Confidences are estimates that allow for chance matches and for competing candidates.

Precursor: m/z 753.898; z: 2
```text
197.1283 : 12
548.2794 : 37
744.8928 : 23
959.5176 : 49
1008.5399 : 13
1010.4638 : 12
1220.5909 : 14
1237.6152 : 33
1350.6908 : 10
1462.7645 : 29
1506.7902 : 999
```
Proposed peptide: GIVPIALGTDTAGSGR with a sodium ion in place of a proton (+21.982 Da) (unlocalised), 0.40
Neutral mass: 1505.781 Da
Fragment annotation: 548.2794 y6, 744.8928 precursor-H2O^2, 959.5176 b10, 1010.4638 y11-NH3, 1220.5909 y13-NH3, 1237.6152 y13, 1506.7902 precursor

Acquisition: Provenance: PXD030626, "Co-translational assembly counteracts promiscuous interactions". Taxon: Saccharomyces cerevisiae. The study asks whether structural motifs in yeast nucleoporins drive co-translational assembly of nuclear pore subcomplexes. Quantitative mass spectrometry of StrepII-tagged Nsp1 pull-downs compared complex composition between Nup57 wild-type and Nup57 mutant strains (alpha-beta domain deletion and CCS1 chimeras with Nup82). Sample details: material: affinity pull-down eluate. Digest: trypsin. Acquisition instrument: Orbitrap Fusion Lumos. Processing: isotope clusters collapsed and converted to charge 1; other peaks left as measured.